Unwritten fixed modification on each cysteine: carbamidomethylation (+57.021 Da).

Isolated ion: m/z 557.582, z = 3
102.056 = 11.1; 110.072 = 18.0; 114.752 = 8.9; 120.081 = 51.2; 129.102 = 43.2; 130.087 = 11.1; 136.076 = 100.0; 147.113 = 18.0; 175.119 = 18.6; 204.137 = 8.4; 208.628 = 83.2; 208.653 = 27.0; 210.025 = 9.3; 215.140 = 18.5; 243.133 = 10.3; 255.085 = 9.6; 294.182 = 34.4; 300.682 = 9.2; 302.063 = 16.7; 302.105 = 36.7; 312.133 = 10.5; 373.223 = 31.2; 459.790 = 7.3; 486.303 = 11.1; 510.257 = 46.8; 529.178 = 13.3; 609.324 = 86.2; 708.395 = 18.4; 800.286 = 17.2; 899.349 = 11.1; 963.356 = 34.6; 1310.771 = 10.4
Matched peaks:
mz,ion
147.11,y1 +K
294.18,y2 +F
510.26,y4 +SE
609.32,y5 +V
708.40,y6 +V
312.13,b3 +SSH
800.29,b7
963.36,b8 +Y
129.10,y1-18
130.09,y1-17
899.35,b8-64
102.06,imm(E)
110.07,imm(H)
120.08,imm(F)
136.08,imm(Y)
ID: SSHPM(+15.99)EDYVVSEFK (firm, 99%)
PTMs: oxidation on M5 | Chemical formula: C73H107N17O26S | Theoretical neutral mass: 1669.7294 Da | Explained intensity: 61% | Backbone bonds with an ion: 7 of 13 | Source protein: Probable protein phosphatase 2C 58 (At4g28400, Q93YW5) | Residues: 45-58 | Taxon: Arabidopsis thaliana | Measured neutral mass: 1669.724 Da | Order taken from the database: S1-H3, P4-D7, S11-E12

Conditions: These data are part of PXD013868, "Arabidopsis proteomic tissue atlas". This sample is of Arabidopsis thaliana origin. Conditions of this sample: strain: Columbia-0; genotype: wild type. enzyme=trypsin. The spectra come from Q Exactive HF, and fragmentation was by HCD.